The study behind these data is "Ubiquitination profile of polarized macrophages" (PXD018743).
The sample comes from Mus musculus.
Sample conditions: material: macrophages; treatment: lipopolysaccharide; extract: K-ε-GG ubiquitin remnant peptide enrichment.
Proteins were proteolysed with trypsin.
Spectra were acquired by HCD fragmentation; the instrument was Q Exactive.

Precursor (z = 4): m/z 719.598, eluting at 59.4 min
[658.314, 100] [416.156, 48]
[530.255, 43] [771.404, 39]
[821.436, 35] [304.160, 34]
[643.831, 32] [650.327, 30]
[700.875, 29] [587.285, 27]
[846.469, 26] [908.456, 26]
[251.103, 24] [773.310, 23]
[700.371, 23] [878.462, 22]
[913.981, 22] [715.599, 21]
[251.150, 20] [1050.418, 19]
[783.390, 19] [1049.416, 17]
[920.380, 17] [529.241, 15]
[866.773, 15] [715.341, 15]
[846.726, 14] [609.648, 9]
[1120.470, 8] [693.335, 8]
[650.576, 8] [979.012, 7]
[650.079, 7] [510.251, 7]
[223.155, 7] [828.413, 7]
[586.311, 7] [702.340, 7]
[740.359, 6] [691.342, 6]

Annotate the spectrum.
  304.160 y2+
  530.255 y4+
  658.314 y6+
  771.404 y7+
  908.456 y8+
  587.285 y10++
  643.831 y11++
  700.371 y12++
  821.436 y13++
  878.462 y14++
  913.981 y15++
  609.648 y15+++
  650.079 y21++++
  416.156 b3+
  529.241 b4+
  773.310 b6+
  920.380 b7+
  1049.416 b8+
  1120.470 b9+
  702.340 b16+++
  510.251 y9-NH3++
  251.103 a2+
  715.341 precursor-NH3++++
  223.155 int(HL-CO)
  251.150 int(HL)
  700.875 y12++ isotope
  1050.418 b8+ isotope

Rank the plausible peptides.
1. DYHLDEFEANK[+114.0429]ILHQHLGAPEER, confident, 99%